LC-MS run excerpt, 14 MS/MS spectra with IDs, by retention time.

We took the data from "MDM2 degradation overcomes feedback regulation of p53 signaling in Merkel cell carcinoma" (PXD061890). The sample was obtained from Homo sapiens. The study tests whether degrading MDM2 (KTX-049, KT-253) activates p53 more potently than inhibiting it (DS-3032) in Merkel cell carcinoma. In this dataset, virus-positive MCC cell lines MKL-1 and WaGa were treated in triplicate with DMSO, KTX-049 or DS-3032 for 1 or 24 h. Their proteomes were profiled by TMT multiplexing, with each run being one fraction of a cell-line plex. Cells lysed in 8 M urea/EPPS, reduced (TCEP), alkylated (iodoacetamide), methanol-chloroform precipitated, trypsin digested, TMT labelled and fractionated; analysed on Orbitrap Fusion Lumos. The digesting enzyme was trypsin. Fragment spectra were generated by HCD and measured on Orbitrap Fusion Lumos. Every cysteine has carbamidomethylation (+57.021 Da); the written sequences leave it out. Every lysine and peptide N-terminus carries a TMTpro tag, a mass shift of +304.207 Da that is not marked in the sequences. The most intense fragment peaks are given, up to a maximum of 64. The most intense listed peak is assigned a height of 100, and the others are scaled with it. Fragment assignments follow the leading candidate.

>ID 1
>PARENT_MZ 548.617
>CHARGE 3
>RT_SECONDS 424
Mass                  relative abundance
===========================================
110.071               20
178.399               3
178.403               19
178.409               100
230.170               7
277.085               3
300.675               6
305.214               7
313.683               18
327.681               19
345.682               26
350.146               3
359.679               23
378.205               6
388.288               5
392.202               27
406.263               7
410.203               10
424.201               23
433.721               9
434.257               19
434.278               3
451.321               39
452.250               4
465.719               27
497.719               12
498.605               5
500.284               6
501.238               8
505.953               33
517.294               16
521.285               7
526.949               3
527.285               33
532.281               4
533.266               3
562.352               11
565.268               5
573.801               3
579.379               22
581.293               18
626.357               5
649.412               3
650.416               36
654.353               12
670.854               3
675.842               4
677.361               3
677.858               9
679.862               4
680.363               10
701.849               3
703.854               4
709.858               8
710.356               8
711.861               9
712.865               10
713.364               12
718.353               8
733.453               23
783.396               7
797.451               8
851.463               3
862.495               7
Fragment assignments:
y1 +K 451.321
y2 +Q 579.379
y3 +A 650.416
y4 +M(ox) 797.451
y6^2 +HE 532.281
b1 +E 434.257
b2 +M(ox) 581.293
b3 +H 718.353
b3^2 359.679
b4^2 +E 424.201
b5^2 +M(ox) 497.719
y2-17 562.352
y4-64 733.453
y5-64 862.495
y6-64^2 500.284
b2-64 517.294
b3-64 654.353
b4-64 783.396
a1 406.263
parent-64^3 527.285
Imm-H 110.071
cleaved tag 305.214
Ranked matches:
#1 EM(ox)HEM(ox)AQK (secure, 99%)
Mods: oxidation on M2 and oxidation on M5
Source protein: Centromere protein F (CENPF, P49454)
Neutral mass: 1642.829 Da

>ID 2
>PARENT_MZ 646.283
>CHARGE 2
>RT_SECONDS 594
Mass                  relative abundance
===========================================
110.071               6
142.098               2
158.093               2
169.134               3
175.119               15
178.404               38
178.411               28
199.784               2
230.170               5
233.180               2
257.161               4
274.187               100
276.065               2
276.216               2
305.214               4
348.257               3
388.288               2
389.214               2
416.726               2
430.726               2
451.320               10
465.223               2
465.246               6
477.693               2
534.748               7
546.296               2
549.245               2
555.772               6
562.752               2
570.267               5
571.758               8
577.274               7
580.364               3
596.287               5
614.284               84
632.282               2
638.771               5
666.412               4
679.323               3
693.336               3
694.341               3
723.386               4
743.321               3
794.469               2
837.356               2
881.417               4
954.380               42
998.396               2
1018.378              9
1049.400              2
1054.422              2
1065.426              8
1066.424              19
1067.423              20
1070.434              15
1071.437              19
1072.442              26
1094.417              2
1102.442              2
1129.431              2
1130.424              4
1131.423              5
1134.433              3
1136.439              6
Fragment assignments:
y1 +R 175.119
y2 +V 274.187
y3 +D 389.214
y4 +C 549.245
b1 +C 465.246
b2 +M 596.287
b3 +M(ox) 743.321
b5 +CD 1018.378
y1-17 158.093
y2-17 257.161
y5-64 632.282
b3-64 679.323
b5-64 954.380
parent-64^2 614.284
cleaved tag 305.214
Ranked matches:
#1 CMM(ox)CDVR (secure, 98%)
Mods: oxidation on M3
Source protein: YY1-associated factor 2 (YAF2, Q8IY57)
Neutral mass: 1290.551 Da

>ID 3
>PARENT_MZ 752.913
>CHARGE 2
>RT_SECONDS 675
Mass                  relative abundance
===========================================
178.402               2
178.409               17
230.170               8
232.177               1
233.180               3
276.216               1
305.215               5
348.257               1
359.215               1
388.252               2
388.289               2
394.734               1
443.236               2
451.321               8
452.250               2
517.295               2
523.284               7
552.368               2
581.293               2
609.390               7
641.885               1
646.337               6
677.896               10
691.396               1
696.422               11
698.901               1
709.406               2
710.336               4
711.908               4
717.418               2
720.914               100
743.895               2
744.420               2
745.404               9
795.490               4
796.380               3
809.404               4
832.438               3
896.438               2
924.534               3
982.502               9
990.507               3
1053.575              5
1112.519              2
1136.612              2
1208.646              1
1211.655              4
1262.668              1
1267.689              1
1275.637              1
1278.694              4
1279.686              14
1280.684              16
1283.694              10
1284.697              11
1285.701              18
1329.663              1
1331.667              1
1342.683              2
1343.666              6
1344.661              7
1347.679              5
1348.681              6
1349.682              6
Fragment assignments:
y1 +K 451.321
y2 +T 552.368
y3 +G 609.390
y4 +S 696.422
y5 +V 795.490
y6 +E 924.534
y7 +E 1053.575
b1 +M(ox) 452.250
b2 +E 581.293
b3 +E 710.336
b4 +V 809.404
b5 +S 896.438
b2-64 517.295
b3-64 646.337
b4-64 745.404
b5-64 832.438
b7-64 990.507
parent-64^2 720.914
cleaved tag 305.215
Ranked matches:
#1 M(ox)EEVSGTK (probable, 90%)
Mods: oxidation on M1
Source protein: Insulin receptor (INSR, P06213)
Neutral mass: 1503.811 Da

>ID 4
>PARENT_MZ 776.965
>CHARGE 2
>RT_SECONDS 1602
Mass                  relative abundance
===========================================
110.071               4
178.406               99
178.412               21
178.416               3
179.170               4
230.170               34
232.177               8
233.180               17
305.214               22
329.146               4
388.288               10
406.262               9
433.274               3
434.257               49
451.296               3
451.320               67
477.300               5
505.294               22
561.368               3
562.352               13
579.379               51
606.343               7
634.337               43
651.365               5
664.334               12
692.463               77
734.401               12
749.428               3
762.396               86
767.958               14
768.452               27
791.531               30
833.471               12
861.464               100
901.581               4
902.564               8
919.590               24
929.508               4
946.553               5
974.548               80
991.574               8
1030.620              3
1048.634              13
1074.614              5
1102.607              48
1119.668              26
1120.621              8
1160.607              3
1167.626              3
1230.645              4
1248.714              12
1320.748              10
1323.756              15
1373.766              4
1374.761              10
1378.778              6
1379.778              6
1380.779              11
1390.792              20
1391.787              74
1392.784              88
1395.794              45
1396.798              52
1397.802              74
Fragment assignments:
y1 +K 451.320
y2 +Q 579.379
y3 +L 692.463
y4 +V 791.531
y5 +Q 919.590
y6 +E 1048.634
y7 +A 1119.668
b1 +E 434.257
b2 +A 505.294
b3 +E 634.337
b4 +Q 762.396
b5 +V 861.464
b6 +L 974.548
b7 +Q 1102.607
y2-18 561.368
y2-17 562.352
y5-17 902.564
y6-18 1030.620
a1 406.262
a2 477.300
a3 606.343
a4 734.401
a5 833.471
a6 946.553
a7 1074.614
parent-18^2 767.958
parent-17^2 768.452
int(AEQ) 329.146
cleaved tag 305.214
Ranked matches:
#1 EAEQVLQK (secure, 99%)
Mods: only the fixed ones
Source protein: Non-structural maintenance of chromosomes element 1 homolog (NSMCE1, Q8WV22)
Neutral mass: 1551.915 Da

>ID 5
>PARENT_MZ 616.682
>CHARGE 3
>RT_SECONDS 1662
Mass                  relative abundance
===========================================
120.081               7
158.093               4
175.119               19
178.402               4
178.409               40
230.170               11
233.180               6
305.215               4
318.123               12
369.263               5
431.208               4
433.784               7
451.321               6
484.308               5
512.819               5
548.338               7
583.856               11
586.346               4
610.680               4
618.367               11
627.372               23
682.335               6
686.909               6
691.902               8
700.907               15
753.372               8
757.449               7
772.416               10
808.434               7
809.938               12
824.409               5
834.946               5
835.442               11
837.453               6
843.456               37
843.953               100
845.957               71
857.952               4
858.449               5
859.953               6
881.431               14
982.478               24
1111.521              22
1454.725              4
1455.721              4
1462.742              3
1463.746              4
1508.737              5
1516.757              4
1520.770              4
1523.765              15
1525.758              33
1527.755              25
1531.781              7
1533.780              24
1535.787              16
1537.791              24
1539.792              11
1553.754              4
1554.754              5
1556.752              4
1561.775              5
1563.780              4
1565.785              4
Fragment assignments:
y1 +R 175.119
y5 682.335
y6 +A 753.372
y7 +A 824.409
y8 +G 881.431
y9 +T 982.478
y10 +E 1111.521
b1^2 +K 369.263
b2^2 +E 433.784
b3^2 +T 484.308
b4^2 +G 512.819
b5^2 +A 548.338
b6^2 +A 583.856
b7^2 +S 627.372
b8^2 +F 700.907
b9^2 +L 757.449
y1-17 158.093
y2-17 318.123
y3-17 431.208
b7-18^2 618.367
b8-18^2 691.902
parent-18^3 610.680
Imm-F 120.081
cleaved tag 305.215
Ranked matches:
#1 KETGAASFLCR (secure, 99%)
Mods: only the fixed ones
Source protein: Tripeptidyl-peptidase 2 (TPP2, P29144)
Neutral mass: 1847.024 Da

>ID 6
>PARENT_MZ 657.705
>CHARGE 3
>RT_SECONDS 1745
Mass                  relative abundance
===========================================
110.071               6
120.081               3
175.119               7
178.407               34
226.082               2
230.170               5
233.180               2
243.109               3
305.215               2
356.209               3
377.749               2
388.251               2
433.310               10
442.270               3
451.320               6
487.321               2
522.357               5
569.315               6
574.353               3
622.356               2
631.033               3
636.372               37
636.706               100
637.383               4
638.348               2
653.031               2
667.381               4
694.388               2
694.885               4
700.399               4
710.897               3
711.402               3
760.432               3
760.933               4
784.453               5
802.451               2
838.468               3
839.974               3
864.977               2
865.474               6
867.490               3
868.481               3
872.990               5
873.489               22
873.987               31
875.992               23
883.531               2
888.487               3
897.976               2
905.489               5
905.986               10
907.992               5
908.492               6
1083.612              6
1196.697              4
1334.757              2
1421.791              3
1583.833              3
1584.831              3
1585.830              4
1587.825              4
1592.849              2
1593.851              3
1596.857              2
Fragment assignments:
y1 +R 175.119
y3^2 +FK 377.749
y4 +E 883.531
y4^2 442.270
y6 +AE 1083.612
y7 +L 1196.697
y8^2 +H 667.381
y9^2 +S 710.897
y10^2 +V 760.432
b3 +M(ox)VS 638.348
b5 +HL 888.487
b2-64 487.321
b3-64 574.353
parent-64^3 636.372
Imm-H 110.071
Imm-F 120.081
cleaved tag 305.215
y9^2+i 711.402
y10^2+i 760.933
Ranked matches:
#1 M(ox)VSHLAEEFKR (probable, 90%)
Mods: oxidation on M1
Source protein: Heat shock-related 70 kDa protein 2 (HSPA2, P54652)
Neutral mass: 1970.093 Da

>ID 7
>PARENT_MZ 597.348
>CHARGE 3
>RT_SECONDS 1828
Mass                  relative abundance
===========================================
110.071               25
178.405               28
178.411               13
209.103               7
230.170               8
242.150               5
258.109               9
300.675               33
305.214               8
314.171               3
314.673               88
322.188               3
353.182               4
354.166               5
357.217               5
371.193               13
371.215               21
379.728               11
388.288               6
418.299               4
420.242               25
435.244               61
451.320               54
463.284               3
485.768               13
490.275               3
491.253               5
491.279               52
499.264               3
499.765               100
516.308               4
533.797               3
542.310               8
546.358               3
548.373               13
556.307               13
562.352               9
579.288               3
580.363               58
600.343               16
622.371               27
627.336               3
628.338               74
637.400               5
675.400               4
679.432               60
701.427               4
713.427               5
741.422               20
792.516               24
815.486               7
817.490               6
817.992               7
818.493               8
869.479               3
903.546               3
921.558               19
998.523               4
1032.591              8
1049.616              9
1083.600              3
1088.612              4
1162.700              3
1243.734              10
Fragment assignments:
y1 +K 451.320
y2 +E 580.363
y3 +V 679.432
y4 +I 792.516
y5 +E 921.558
y6 +Q 1049.616
y7 +I 1162.700
b1 +D 420.242
b2 +A 491.279
b3 +H 628.338
b3^2 314.673
b4 +I 741.422
b4^2 371.215
b5 +Q 869.479
b5^2 435.244
b6 +E 998.523
b6^2 499.765
b7^2 +I 556.307
y2-18 562.352
y5-18 903.546
y6-17 1032.591
y6-18^2 516.308
b6-17^2 491.253
a2 463.284
a3 600.343
a4 713.427
int(AH) 209.103
int(IQ) 242.150
int(QE) 258.109
int(AHI) 322.188
int(IQE-18) 353.182
int(IQE) 371.193
Imm-H 110.071
cleaved tag 305.214
Ranked matches:
#1 DAHIQEIVEK (secure, 99%)
Mods: only the fixed ones
Source protein: Nicotinamide/nicotinic acid mononucleotide adenylyltransferase 3 (NMNAT3, Q96T66)
Neutral mass: 1789.022 Da

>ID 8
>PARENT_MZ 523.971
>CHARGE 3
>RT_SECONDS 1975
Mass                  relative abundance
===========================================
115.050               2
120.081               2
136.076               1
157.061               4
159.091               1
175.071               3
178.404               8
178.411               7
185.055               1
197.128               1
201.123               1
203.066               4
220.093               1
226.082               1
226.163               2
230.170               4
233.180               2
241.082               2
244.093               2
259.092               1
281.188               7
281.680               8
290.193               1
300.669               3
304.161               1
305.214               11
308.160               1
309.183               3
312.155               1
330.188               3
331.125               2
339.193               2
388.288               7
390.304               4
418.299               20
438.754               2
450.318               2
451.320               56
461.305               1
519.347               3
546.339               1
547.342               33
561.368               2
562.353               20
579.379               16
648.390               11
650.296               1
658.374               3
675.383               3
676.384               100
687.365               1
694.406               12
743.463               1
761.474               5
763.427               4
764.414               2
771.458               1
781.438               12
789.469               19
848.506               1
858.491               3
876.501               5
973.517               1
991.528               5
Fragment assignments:
y1 +K 451.320
y1^2 226.163
y2 +Q 579.379
y2^2 290.193
y3 +D 694.406
y4 +S 781.438
b1 +L 418.299
b2 +E 547.342
b3 +E 676.384
b4 +L 789.469
b5 +S 876.501
b6 +D 991.528
y2-18 561.368
y2-17 562.353
y2-17^2 281.680
y3-17^2 339.193
y4-18 763.427
y4-17 764.414
b3-18 658.374
b4-18 771.458
b5-18 858.491
b6-18 973.517
a1 390.304
a2 519.347
a3 648.390
a4 761.474
a5 848.506
int(SD-28) 175.071
int(SD-18) 185.055
int(LS) 201.123
int(SD) 203.066
int(EE-18) 241.082
int(DQ) 244.093
int(EE) 259.092
int(SDQ) 331.125
cleaved tag 305.214
Ranked matches:
#1 LEELSDQK (secure, 99%)
Mods: only the fixed ones
Source protein: Inositol 1,4,5-trisphosphate-gated calcium channel ITPR3 (ITPR3, Q14573)
Neutral mass: 1568.891 Da

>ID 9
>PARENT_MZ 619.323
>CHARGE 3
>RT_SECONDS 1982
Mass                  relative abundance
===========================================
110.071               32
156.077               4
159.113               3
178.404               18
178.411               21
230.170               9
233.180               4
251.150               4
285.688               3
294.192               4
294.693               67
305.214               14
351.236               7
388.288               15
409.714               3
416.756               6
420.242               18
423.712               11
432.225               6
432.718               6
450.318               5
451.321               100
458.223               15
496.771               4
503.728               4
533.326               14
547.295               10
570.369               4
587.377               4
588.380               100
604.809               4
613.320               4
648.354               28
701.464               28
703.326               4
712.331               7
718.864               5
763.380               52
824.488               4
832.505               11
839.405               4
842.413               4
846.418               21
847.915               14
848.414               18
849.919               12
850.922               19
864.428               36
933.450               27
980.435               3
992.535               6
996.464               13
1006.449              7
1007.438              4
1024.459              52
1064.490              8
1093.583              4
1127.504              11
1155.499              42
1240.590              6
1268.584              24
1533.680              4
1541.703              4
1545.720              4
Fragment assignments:
y1 +K 451.321
y2 +H 588.380
y2^2 294.693
y3 +L 701.464
y3^2 351.236
y4 +M 832.505
y4^2 416.756
y5 +C 992.535
y5^2 496.771
y6 +T 1093.583
y6^2 547.295
y7^2 +D 604.809
y9^2 +LD 718.864
b1 +D 420.242
b2 +L 533.326
b3 +D 648.354
b4 +D 763.380
b5 +T 864.428
b6 +C 1024.459
b7 +M 1155.499
b8 +L 1268.584
b9^2 +H 703.326
y2-18 570.369
b5-18 846.418
b6-18 1006.449
a6 996.464
a7 1127.504
a8 1240.590
parent-18^3 613.320
int(LH) 251.150
Imm-H 110.071
cleaved tag 305.214
Ranked matches:
#1 DLDDTCMLHK (secure, 99%)
Mods: only the fixed ones
Source protein: Histone-lysine N-methyltransferase SETD2 (SETD2, Q9BYW2)
Neutral mass: 1854.947 Da

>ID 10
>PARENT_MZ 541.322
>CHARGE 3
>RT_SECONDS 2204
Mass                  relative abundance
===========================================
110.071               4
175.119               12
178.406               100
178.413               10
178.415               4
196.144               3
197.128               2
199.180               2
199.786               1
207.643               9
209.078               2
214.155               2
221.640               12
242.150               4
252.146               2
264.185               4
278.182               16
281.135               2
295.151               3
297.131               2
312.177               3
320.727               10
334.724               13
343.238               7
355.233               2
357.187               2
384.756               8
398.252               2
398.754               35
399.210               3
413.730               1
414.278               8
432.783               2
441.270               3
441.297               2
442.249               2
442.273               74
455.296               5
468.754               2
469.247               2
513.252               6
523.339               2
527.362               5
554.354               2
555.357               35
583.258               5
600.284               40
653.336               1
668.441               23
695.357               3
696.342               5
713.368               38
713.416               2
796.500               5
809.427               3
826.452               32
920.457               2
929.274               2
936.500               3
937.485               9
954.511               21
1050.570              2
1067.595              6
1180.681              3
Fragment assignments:
y1 +R 175.119
y2 +H 312.177
y3 +S 399.210
y4 +N 513.252
y5 +S 600.284
y6 +L 713.368
y6^2 357.187
y7 +L 826.452
y7^2 413.730
y8 +Q 954.511
y9 +L 1067.595
y10 +L 1180.681
b1 +H 442.273
b1^2 221.640
b2 +L 555.357
b2^2 278.182
b3 +L 668.441
b3^2 334.724
b4 +Q 796.500
b4^2 398.754
b5^2 +L 455.296
y2-17 295.151
y5-17 583.258
y6-18 695.357
y6-17 696.342
y7-17 809.427
y8-18 936.500
y8-17 937.485
y8-18^2 468.754
y8-17^2 469.247
y9-17 1050.570
a1 414.278
a2 527.362
int(LQ-28) 214.155
int(LQ) 242.150
int(LLQ) 355.233
Imm-H 110.071
Ranked matches:
#1 HLLQLLSNSHR (secure, 99%)
Mods: only the fixed ones
Source protein: FERM domain-containing protein 6 (FRMD6, Q96NE9)
Neutral mass: 1620.944 Da

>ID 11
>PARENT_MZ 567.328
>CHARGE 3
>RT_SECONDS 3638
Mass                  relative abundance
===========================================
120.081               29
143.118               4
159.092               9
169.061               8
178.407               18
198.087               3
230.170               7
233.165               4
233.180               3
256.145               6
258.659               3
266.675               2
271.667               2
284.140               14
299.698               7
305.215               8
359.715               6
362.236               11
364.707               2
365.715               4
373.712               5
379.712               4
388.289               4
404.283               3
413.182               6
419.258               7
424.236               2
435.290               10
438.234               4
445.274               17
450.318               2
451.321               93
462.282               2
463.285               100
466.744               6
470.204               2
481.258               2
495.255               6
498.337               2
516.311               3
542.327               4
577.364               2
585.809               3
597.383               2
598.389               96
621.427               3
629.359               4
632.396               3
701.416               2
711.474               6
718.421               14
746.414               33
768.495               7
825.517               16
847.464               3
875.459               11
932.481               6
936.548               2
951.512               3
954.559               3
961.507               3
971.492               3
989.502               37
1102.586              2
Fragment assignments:
y1 +K 451.321
y2 +F 598.389
y2^2 299.698
y3 +L 711.474
y4 +G 768.495
y5 +G 825.517
y6 +E 954.559
b1 +G 362.236
b2 +T 463.285
b4 +PW 746.414
b5 +E 875.459
b6 +G 932.481
b7 +G 989.502
b8 +L 1102.586
y6-18 936.548
b2-18 445.274
b3-18 542.327
b7-18 971.492
a2 435.290
a4 718.421
a5 847.464
a7 961.507
int(PW-28) 256.145
int(PW) 284.140
int(PWE) 413.182
int(PWEG) 470.204
Imm-F 120.081
Imm-W 159.092
cleaved tag 305.215
Ranked matches:
#1 GTPWEGGLFK (secure, 99%)
Mods: only the fixed ones
Source protein: SUMO-conjugating enzyme UBC9 (UBE2I, P63279)
Neutral mass: 1698.962 Da

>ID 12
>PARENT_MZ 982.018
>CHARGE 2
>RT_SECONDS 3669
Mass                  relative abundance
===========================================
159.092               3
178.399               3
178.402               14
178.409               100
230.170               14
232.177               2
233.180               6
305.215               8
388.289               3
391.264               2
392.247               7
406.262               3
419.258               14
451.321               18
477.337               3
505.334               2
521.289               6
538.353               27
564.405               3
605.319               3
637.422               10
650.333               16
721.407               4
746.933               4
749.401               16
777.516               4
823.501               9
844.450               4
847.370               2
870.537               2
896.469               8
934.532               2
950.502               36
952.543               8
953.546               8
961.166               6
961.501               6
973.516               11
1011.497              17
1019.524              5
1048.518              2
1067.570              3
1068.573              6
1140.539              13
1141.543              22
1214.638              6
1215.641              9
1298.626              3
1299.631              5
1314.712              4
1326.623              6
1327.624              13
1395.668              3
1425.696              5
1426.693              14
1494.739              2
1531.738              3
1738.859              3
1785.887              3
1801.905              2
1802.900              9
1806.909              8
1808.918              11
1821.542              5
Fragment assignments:
y1 +K 451.321
y2 +S 538.353
y3 +V 637.422
y4 +W 823.501
y5 +E 952.543
y6 +D 1067.570
y7 +F 1214.638
b1 +S 392.247
b2 +E 521.289
b3 +E 650.333
b4 +V 749.401
b5 +F 896.469
b6 +D 1011.497
b7 +E 1140.539
b8 +W 1326.623
b9 +V 1425.696
y5-18 934.532
a4 721.407
a8 1298.626
parent-17^2 973.516
Imm-W 159.092
cleaved tag 305.215
y5+i 953.546
Ranked matches:
#1 SEEVFDEWVSK (secure, 99%)
Mods: only the fixed ones
Source protein: Oxysterol-binding protein-related protein 3 (OSBPL3, Q9H4L5)
Neutral mass: 1962.021 Da

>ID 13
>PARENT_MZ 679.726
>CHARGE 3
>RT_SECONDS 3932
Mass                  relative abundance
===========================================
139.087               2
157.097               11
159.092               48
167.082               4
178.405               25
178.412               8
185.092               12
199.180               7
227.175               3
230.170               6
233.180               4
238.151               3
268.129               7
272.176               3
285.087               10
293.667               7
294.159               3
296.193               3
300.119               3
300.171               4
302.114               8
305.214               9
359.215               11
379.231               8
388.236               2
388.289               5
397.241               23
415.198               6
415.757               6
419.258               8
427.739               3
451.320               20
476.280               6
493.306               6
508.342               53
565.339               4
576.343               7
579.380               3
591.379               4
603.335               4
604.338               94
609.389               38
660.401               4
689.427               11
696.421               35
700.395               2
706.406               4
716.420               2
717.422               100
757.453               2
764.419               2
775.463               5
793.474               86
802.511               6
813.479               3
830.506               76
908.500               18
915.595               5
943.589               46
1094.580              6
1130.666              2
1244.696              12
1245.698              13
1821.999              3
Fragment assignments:
y1 +K 451.320
y2 +G 508.342
y3 +T 609.389
y4 +S 696.421
y5 +P 793.474
y5^2 397.241
y6 +D 908.500
y7 +W 1094.580
b1 +N 419.258
b2 +G 476.280
b3 +Q 604.338
b4 +I 717.422
b5 +L 830.506
b6 +L 943.589
b8 +WD 1244.696
y3-18 591.379
y3-18^2 296.193
y5-18 775.463
y5-18^2 388.236
b4-17 700.395
b5-17 813.479
a3 576.343
a4 689.427
a5 802.511
a6 915.595
int(PS-28) 157.097
int(PS-18) 167.082
int(PS) 185.092
int(IL-28) 199.180
int(IL) 227.175
int(LW-28) 272.176
int(DPS) 300.119
int(LW) 300.171
int(WD) 302.114
int(LWD) 415.198
Imm-W 159.092
cleaved tag 305.214
b8+i 1245.698
Ranked matches:
#1 NGQILLWDPSTGK (secure, 99%)
Mods: only the fixed ones
Source protein: Notchless protein homolog 1 (NLE1, Q9NVX2)
Neutral mass: 2036.156 Da

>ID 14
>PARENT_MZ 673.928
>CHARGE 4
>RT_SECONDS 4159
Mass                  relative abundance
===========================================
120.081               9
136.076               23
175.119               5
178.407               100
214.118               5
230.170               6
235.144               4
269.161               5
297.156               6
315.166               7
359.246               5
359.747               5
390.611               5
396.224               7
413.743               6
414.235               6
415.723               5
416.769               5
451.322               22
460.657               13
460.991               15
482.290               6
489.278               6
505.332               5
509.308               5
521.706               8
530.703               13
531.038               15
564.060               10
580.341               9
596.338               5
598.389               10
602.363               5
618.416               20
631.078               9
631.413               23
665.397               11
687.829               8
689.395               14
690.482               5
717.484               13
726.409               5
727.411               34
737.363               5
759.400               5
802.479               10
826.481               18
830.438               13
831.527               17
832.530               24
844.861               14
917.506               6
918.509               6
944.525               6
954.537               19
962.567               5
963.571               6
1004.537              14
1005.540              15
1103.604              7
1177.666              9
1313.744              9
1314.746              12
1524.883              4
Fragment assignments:
y1 +R 175.119
y4 +VQS 489.278
y5 +L 602.363
y6 +S 689.395
y7 +L 802.479
y8 +D 917.506
y9 +S 1004.537
y10 +V 1103.604
y12 +PL 1313.744
b2^3 +KK 390.611
b4^2 +PL 690.482
b4^3 460.657
b6^3 +PL 530.703
b9^3 +VSD 631.078
b4^3+i 460.991
b6^3+i 531.038
y8+i 918.509
y9+i 1005.540
y12+i 1314.746
Ranked matches:
#1 KKPLPLVSDLSLVQSR (secure, 99%)
Mods: only the fixed ones
Source protein: Protein unc-13 homolog B (UNC13B, O14795)
Neutral mass: 2691.683 Da